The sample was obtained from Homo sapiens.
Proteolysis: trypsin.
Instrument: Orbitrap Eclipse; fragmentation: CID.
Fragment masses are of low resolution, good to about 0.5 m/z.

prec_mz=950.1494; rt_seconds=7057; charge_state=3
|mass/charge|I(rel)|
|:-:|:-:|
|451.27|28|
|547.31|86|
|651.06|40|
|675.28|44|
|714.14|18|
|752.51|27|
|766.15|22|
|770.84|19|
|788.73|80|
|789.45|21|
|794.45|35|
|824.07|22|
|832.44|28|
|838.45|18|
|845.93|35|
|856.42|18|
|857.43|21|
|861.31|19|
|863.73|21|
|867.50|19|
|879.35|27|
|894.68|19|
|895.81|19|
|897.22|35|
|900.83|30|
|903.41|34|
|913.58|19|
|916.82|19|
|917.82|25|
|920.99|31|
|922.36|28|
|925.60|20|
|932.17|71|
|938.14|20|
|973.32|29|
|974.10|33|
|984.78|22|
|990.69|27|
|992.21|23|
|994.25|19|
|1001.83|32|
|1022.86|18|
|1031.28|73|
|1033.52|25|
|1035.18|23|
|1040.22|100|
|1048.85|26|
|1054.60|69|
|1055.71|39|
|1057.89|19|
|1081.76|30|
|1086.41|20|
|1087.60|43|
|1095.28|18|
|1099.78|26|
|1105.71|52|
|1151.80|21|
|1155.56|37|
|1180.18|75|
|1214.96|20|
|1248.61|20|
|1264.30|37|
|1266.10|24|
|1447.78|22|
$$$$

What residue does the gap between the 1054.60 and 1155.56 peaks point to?
A difference of 100.96 is observed; it matches threonine (T), residue mass 101.05.

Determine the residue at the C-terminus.
R, that is, arginine.

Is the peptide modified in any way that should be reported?
Yes, the peptide carries a TMTpro tag on the N-terminus.

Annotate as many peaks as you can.
547.31: y5
675.28: y6 +Q
903.41: y8 +DL
766.15: y13(2+)
794.45: b4
1054.60: b6 +FI
1155.56: b7 +T
1447.78: b9 +YE
788.73: b10(2+) +E
845.93: b11(2+) +L
1031.28: b14(2+) +QQD
1087.60: b15(2+) +L
1151.80: b16(2+) +Q
1180.18: b17(2+) +G
838.45: y14-H2O(2+)
1264.30: b19-H2O(2+)
1055.71: b6 13C

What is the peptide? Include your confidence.
(tmtpro)-DNFLFITYEELQQDLQGSVER
Certainty: confident, 99%

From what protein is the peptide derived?
Sulfotransferase 2B1 (SULT2B1, O00204), residues 203 to 223.

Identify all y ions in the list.
y5, y6, y8 and y13.

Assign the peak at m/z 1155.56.
The peak at m/z 1155.56 belongs to b7, i.e. the first 7 residues (DNFLFIT), charge 1+.